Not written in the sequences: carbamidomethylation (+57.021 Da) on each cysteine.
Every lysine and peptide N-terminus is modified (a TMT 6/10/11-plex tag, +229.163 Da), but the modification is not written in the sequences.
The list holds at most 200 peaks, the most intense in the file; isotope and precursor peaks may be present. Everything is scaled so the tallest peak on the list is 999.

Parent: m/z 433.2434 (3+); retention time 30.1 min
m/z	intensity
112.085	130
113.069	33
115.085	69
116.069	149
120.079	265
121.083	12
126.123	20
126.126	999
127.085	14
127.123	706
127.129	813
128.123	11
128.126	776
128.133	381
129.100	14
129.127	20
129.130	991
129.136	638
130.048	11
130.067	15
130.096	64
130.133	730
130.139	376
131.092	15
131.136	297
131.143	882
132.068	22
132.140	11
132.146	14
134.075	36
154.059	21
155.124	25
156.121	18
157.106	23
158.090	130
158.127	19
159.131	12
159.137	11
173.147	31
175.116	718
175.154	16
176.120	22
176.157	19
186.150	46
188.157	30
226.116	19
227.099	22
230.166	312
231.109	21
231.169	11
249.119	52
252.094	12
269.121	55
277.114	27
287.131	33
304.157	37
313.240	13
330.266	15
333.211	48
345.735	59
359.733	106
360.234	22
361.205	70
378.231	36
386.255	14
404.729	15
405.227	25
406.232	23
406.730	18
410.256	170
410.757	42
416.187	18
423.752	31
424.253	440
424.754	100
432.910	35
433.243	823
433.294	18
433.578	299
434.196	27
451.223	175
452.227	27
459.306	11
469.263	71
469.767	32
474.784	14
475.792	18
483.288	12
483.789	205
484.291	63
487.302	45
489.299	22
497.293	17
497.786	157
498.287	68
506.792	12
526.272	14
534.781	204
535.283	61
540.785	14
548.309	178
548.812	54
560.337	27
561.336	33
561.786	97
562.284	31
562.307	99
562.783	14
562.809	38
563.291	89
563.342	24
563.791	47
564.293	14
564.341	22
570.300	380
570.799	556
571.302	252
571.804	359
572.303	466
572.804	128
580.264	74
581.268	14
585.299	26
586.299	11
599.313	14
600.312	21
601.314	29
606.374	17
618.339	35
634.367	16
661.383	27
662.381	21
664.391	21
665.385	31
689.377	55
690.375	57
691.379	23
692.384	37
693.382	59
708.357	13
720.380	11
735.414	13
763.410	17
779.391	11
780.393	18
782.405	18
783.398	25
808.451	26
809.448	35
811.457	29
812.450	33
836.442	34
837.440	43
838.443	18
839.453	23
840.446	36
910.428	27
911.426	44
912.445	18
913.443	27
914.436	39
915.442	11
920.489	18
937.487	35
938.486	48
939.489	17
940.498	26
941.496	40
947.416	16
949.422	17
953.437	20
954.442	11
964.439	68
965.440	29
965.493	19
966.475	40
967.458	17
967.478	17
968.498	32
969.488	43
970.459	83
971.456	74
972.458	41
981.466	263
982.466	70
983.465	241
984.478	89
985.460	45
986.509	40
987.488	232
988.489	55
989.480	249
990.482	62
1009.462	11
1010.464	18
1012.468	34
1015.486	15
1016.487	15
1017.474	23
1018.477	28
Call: VQRHPFER
Confidence in the match: 85%
Mods: only the fixed ones; Elemental formula: C55[13C]4H93N18[15N]O14; Theoretical neutral mass: 1296.7254 Da; Error: -13.1 ppm; Backbone bonds with an ion: 4 of 7; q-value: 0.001; From protein: Clustered mitochondria protein homolog (Cluh, Q5SW19); Measured neutral mass: 1296.708 Da; Order not fixed by the main ion series: Q2-P5
Labelled peaks: 126.13 (reporter ion), 129.13 (reporter ion), 131.14 (reporter ion), 433.24 (precursor+++), 127.13 (reporter ion), 128.13 (reporter ion), 130.13 (reporter ion), 175.12 (y1), 127.12 (reporter ion), 129.14 (reporter ion), 424.25 (b5++), 128.13 (reporter ion), 130.14 (reporter ion), 230.17 (intact tag), 433.58 (precursor+++ isotope), 131.14 (reporter ion), 120.08 (F immonium), 451.22 (y3), 497.79 (b6++), 158.09 (y1-NH3), 112.09 (R-NH3 immonium), 424.75 (b5++ isotope), 562.31 (b7++), 498.29 (b6++ isotope), 969.49 (y7), 562.81 (b7++ isotope), 304.16 (y2), 287.13 (y2-NH3), 452.23 (y3 isotope), 157.11 (y1-H2O), 176.12 (y1 isotope), 129.13 (reporter ion), 126.12 (reporter ion), 226.12 (y3++), 132.15 (reporter ion isotope), 121.08 (F immonium isotope), 128.12 (reporter ion), 132.14 (reporter ion isotope), 231.17 (intact tag isotope)

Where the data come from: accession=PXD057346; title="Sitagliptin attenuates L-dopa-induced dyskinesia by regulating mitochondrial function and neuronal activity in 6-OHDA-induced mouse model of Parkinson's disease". In terms of species, the sample is from Mus musculus. Striatal proteins digested on S-Trap with trypsin/LysC, TMT 11-plex labelled, pooled, high-pH reversed-phase fractionated into 24 fractions; nanoLC on C18 with Orbitrap Exploris 240 plus FAIMS Pro (CV -45/-60), HCD MS/MS. Recorded for this sample: run type: fraction series; material: striatum; mixed conditions: vehicle + L-dopa and sitagliptin + L-dopa; fraction: fraction 01. The protease used was trypsin. Tandem mass spectra were obtained on Orbitrap Exploris 240 by means of HCD fragmentation.